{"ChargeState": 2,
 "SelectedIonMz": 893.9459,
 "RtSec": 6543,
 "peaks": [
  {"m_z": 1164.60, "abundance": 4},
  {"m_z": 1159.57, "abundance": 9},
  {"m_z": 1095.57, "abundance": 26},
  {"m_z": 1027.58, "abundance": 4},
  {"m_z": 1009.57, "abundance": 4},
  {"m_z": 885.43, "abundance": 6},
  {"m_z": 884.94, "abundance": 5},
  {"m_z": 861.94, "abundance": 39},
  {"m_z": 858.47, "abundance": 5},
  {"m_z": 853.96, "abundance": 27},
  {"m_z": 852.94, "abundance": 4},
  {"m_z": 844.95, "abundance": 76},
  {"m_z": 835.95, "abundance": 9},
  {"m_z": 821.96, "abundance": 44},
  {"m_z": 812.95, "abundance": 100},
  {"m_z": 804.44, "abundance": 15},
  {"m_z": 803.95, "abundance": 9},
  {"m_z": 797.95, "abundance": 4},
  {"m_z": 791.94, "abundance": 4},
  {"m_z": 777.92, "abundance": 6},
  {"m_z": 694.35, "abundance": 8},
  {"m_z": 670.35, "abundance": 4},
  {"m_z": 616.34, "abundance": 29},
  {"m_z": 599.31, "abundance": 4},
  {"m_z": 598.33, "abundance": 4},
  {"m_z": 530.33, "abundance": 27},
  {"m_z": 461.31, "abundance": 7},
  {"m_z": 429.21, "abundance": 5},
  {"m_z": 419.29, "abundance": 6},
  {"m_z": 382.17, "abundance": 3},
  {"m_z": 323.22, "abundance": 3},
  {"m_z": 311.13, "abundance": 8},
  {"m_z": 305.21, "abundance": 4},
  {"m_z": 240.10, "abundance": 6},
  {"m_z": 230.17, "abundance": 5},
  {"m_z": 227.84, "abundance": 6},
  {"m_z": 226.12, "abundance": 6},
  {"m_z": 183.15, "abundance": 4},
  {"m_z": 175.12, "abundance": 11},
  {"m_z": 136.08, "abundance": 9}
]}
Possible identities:
- (tmtpro)-RS(ph)PGM(ox)LEPLGSSR | 80%
Peaks accounted for:
ion	m/z
y1	175.12
intact tag	305.21
b1	461.31
b2-H3PO4	530.33
y6-H2O	598.33
y6-NH3	599.31
y6	616.34
precursor-H3PO4(2+)	844.95
y8	858.47
precursor-CH4SO(2+)	861.94
precursor-H2O(2+)	884.94
precursor-NH3(2+)	885.43
y11-CH4SO	1095.57
y11	1159.57

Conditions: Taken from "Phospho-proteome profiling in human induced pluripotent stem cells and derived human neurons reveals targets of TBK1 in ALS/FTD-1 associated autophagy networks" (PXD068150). The sample derives from Homo sapiens. Recorded for this sample: method: TMTpro 18-plex, Orbitrap HCD MS2. Digestion of the proteins employed trypsin. The technique used to fragment the peptides was HCD.